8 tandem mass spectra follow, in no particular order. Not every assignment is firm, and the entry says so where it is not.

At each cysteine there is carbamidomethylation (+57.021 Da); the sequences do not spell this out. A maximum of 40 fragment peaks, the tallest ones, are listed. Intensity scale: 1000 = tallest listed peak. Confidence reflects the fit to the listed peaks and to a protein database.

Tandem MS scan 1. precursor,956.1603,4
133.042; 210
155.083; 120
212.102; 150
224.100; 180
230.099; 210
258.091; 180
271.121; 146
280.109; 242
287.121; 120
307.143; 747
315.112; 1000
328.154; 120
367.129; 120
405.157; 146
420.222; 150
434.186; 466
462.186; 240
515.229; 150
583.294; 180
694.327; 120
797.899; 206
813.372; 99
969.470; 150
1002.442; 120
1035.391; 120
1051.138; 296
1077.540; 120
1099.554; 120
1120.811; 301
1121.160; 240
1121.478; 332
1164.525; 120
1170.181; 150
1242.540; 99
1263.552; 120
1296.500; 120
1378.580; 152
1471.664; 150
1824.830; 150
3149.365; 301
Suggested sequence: GPCFPNPCHNDAECEVIDDAHRGDVFTQYICK
Match confidence: 0.90
Monoisotopic mass: 3820.6127 Da; Intensity explained: 62%
Assigned peaks:
133.042  Imm-C(cam)
155.083  b2
212.102  int. PN
230.099  int. PC-CO
258.091  int. PC
287.121  a3
307.143  y2
315.112  b3
420.222  y3
434.186  a4
462.186  b4
583.294  y4
694.327  y5-NH3
797.899  y13^2+
969.470  y16^2+
1120.811  y28^3+
1263.552  y21^2+
1296.500  b11
1824.830  y15
3149.365  y26

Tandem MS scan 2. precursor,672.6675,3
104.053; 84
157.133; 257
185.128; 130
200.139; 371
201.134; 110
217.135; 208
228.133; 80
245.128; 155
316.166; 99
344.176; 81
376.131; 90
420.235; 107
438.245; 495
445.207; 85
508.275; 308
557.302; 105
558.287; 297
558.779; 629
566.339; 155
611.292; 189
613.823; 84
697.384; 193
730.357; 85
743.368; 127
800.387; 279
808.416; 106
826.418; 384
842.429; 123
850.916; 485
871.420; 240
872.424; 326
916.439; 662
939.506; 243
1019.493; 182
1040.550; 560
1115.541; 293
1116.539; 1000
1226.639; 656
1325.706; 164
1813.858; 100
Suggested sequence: ALMTNCVWTIEMKPGHK
Match confidence: 0.99
Monoisotopic mass: 2014.9791 Da; Intensity explained: 54%; Taxon: Sus scrofa
Assigned peaks:
104.053  Imm-M
157.133  a2
185.128  b2
316.166  b3
420.235  y4-H2O
438.245  y4
566.339  y5
611.292  y15^3+
613.823  y10^2+
697.384  y6
743.368  y12^2+
800.387  y13^2+
808.416  y7-H2O
826.418  y7
850.916  y14^2+
916.439  y15^2+
939.506  y8
1040.550  y9
1226.639  y10
1325.706  y11
1813.858  y15-H2O

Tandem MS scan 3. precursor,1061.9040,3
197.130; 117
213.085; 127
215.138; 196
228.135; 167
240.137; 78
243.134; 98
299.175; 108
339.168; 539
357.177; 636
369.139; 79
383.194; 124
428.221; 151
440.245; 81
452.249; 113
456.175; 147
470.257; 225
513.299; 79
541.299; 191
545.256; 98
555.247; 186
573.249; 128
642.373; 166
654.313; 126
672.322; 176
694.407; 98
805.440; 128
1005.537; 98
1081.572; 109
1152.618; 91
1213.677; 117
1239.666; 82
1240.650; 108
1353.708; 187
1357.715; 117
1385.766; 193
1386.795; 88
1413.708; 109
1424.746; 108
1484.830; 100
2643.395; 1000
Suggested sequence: EINLAPDSSSVVVSGLMVATKYEVSIYALK
Match confidence: 0.90
Monoisotopic mass: 3182.6785 Da; Intensity explained: 60%
Assigned peaks:
213.085  int. PD
215.138  a2
228.135  int. IN
243.134  b2
339.168  b3-H2O
357.177  b3
452.249  b4-H2O
470.257  b4
513.299  a5
541.299  b5
573.249  int. PDSSSV
694.407  y6
1213.677  y10
1357.715  y26^2+
1385.766  y12
1484.830  y13
2643.395  y25

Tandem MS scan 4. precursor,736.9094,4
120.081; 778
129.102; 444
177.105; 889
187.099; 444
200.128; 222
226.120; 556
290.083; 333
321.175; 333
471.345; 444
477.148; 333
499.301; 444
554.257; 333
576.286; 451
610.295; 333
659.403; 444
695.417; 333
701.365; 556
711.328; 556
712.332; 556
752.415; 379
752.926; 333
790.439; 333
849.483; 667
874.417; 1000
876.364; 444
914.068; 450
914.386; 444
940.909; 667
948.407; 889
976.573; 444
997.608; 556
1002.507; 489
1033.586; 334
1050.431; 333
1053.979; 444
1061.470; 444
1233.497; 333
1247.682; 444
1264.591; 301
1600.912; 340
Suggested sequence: DVGPPSPVSKPSVPPPPSPQPQISTPVKK
Match confidence: 0.60
Other contenders: anything else [0.40]
Assigned peaks:
129.102  y1-H2O
499.301  y9^2+
659.403  y6
849.483  y16^2+
997.608  y9
1247.682  b13
1600.912  y15

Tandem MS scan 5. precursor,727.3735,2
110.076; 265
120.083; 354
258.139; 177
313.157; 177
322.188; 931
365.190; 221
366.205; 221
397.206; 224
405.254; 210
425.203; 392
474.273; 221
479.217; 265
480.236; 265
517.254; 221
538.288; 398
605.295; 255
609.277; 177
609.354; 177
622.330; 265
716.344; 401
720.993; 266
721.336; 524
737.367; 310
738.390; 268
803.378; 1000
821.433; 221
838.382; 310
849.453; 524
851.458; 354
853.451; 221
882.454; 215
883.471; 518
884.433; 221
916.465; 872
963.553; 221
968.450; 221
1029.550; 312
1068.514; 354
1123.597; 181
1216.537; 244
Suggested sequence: [Gln->pyro-Glu]-QAELLLSGAEFHR
Match confidence: 0.90
Monoisotopic mass: 1452.7361 Da; Intensity explained: 30%
Assigned peaks:
120.083  Imm-F
397.206  a4
425.203  b4
538.288  b5
716.344  y6
803.378  y7
916.465  y8
1029.550  y9

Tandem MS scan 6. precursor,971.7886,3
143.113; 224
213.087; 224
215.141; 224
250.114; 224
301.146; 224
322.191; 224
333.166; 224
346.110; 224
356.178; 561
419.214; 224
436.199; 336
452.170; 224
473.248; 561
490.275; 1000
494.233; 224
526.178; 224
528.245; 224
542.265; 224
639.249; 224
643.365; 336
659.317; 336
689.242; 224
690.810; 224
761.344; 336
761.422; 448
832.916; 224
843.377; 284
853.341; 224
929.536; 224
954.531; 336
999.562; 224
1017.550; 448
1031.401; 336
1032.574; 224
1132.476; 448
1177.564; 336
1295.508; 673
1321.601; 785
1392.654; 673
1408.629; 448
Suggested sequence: RFDFM[Oxidation]GTCTYLLAGSCGQATGLPAFR
Match confidence: 0.90
Monoisotopic mass: 2912.3408 Da; Intensity explained: 50%; Taxon: Sus scrofa
Assigned peaks:
322.191  y2
436.199  b7^2+
473.248  y4-NH3
490.275  y4
639.249  b10-H2O^2+
643.365  y6-NH3
761.344  b12^2+
761.422  y7
1017.550  y10
1031.401  b8
1132.476  b9
1177.564  y11
1295.508  b10
1392.654  y14
1408.629  b11

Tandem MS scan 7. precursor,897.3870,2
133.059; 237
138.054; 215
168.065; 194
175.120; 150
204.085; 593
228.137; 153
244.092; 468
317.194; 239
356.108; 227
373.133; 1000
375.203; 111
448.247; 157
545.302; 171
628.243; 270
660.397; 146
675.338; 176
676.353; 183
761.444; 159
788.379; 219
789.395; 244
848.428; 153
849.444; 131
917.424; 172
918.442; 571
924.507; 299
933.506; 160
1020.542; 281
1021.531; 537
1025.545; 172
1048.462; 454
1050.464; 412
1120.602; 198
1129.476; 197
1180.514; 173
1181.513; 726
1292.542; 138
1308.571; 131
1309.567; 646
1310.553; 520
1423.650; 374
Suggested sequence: DQEIEMMENELDAAR
Match confidence: 0.99
Monoisotopic mass: 1792.7608 Da; Intensity explained: 27%; Taxon: Sus scrofa
Assigned peaks:
175.120  y1
244.092  b2
317.194  y3
356.108  b3-NH3
373.133  b3
545.302  y5
788.379  y7
917.424  y8
1048.462  y9
1308.571  y11

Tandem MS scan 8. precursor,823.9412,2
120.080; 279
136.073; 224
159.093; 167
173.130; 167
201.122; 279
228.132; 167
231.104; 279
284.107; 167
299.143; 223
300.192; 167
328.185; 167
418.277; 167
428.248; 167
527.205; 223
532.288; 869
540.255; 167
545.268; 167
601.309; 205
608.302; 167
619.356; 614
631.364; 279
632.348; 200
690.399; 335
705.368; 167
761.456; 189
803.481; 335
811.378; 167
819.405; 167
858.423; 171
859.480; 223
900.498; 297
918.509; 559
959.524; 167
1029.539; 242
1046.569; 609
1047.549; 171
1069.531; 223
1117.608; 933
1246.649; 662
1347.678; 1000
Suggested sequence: SLVTEAQDLASPFLR
Match confidence: 0.99
Monoisotopic mass: 1645.8675 Da; Intensity explained: 55%
Assigned peaks:
120.080  Imm-F
173.130  a2
201.122  b2
300.192  b3
601.309  b6
619.356  y5
690.399  y6
803.481  y7
900.498  y8-H2O
918.509  y8
1029.539  y9-NH3
1046.569  y9
1117.608  y10
1246.649  y11
1347.678  y12

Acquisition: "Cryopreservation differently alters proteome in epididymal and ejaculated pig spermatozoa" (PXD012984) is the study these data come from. The analysed material came from Sus scrofa domesticus. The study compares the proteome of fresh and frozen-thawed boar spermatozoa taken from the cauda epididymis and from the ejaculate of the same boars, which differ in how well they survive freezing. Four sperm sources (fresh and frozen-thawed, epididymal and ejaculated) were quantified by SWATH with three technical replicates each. Digestion was done with trypsin. The spectra were recorded on TripleTOF 5600.